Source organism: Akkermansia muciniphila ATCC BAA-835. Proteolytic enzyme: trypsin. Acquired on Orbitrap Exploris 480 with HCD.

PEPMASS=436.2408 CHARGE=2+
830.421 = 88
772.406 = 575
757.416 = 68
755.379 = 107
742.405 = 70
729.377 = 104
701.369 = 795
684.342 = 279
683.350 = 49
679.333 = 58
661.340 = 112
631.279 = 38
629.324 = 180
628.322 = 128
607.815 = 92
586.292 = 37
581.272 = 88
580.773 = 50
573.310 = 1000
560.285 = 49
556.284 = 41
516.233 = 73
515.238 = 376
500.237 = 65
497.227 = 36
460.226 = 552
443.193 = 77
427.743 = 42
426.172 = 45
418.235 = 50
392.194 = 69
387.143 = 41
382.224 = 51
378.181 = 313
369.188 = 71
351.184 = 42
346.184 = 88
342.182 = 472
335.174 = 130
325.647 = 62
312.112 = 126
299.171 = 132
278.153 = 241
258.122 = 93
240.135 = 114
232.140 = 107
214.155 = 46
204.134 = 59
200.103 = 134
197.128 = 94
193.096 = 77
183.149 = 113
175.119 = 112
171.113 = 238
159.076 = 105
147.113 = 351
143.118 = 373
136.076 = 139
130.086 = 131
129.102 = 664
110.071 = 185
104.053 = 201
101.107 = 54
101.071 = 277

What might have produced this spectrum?
VAQLNNGR
Conf.: high, 99%

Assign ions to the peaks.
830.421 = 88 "n/a"
772.406 = 575 "y7"
757.416 = 68 "n/a"
755.379 = 107 "y7-NH3"
742.405 = 70 "n/a"
729.377 = 104 "n/a"
701.369 = 795 "y6"
684.342 = 279 "y6-NH3"
683.350 = 49 "n/a"
679.333 = 58 "n/a"
661.340 = 112 "n/a"
631.279 = 38 "n/a"
629.324 = 180 "n/a"
628.322 = 128 "n/a"
607.815 = 92 "n/a"
586.292 = 37 "n/a"
581.272 = 88 "n/a"
580.773 = 50 "n/a"
573.310 = 1000 "y5"
560.285 = 49 "n/a"
556.284 = 41 "y5-NH3"
516.233 = 73 "n/a"
515.238 = 376 "n/a"
500.237 = 65 "n/a"
497.227 = 36 "n/a"
460.226 = 552 "y4"
443.193 = 77 "n/a"
427.743 = 42 "n/a"
426.172 = 45 "n/a"
418.235 = 50 "n/a"
392.194 = 69 "n/a"
387.143 = 41 "n/a"
382.224 = 51 "n/a"
378.181 = 313 "n/a"
369.188 = 71 "n/a"
351.184 = 42 "y6 2+"
346.184 = 88 "y3"
342.182 = 472 "n/a"
335.174 = 130 "n/a"
325.647 = 62 "n/a"
312.112 = 126 "n/a"
299.171 = 132 "b3"
278.153 = 241 "n/a"
258.122 = 93 "n/a"
240.135 = 114 "n/a"
232.140 = 107 "y2"
214.155 = 46 "n/a"
204.134 = 59 "n/a"
200.103 = 134 "internal AQ"
197.128 = 94 "n/a"
193.096 = 77 "n/a"
183.149 = 113 "n/a"
175.119 = 112 "y1"
171.113 = 238 "b2"
159.076 = 105 "n/a"
147.113 = 351 "n/a"
143.118 = 373 "a2"
136.076 = 139 "n/a"
130.086 = 131 "n/a"
129.102 = 664 "n/a"
110.071 = 185 "n/a"
104.053 = 201 "n/a"
101.107 = 54 "n/a"
101.071 = 277 "Q immonium"

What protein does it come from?
DNA-directed RNA polymerase, omega subunit (Amuc_1577, B2ULL0), residues 27 to 34.

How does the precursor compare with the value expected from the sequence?
Theoretical m/z = 436.2409, thus error = -0.1 ppm.

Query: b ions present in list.
b2 and b3.

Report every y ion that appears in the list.
y1, y2, y3, y4, y5, y6 and y7.